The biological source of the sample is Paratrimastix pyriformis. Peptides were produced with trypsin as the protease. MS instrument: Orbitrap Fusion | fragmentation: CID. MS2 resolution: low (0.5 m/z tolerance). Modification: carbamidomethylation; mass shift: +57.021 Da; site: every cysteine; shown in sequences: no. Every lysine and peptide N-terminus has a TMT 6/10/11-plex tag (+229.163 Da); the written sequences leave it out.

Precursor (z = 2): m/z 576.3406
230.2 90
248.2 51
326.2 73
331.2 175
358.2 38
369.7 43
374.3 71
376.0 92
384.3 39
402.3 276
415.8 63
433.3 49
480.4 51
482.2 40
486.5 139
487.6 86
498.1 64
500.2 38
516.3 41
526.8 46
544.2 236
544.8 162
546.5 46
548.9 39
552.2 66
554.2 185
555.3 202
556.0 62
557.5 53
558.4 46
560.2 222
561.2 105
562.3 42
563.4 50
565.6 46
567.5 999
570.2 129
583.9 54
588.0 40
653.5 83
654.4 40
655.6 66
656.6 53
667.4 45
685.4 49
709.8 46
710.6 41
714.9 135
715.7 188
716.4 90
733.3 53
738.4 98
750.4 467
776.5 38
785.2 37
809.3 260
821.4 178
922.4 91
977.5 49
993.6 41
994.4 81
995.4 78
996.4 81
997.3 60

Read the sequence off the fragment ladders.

The precursor m/z of 576.3406 at charge 2+ translates to a neutral mass of 1150.667 Da.

The y ladder begins at 19.018 (water plus a proton) and is read from the C-terminus:
y 653.5: +634.5 = unidentified residues
y 750.4: +96.9 = P
y 821.4: +71.0 = A
Last y -> MH+ (whole peptide): 330.3 = T with the terminal +229.16

b series, N-terminal end first, starting from the mass of a proton (1.007):
b1 331.2: +330.2 = T with the terminal +229.16
b2 402.3: +71.1 = A
b 667.4: +265.1 = a gap that may be H + Q (this step gives no order)
b 738.4: +71.0 = A
b 809.3: +70.9 = A
b 977.5: +168.2 = a gap that may be A + P (this step gives no order)
From the last b ion to the whole peptide (MH+, less water): 156.2 = R

The complement of y 653.5 lies 168.2 from b 667.4: a gap that may be A + P (this step gives no order)

Result: TAP{168.2}AA{168.2}R, incomplete where a mass is shown.

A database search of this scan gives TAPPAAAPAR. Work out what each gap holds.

PA accounts for the 168.2 gap (calc. 168.090).
PA accounts for the 168.2 gap (calc. 168.090).
Total: 1150.666 Da calculated, 1150.667 Da from the precursor.

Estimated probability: 99%
Fragment annotation:
326.2  y3-NH3
331.2  b1
374.3  a2
376.0  y8++
384.3  b2-H2O
402.3  b2
567.5  prec-H2O++
653.5  y7
654.4  y7 isotope
667.4  b5
733.3  y8-NH3
738.4  b6
750.4  y8
809.3  b7
821.4  y9
977.5  b9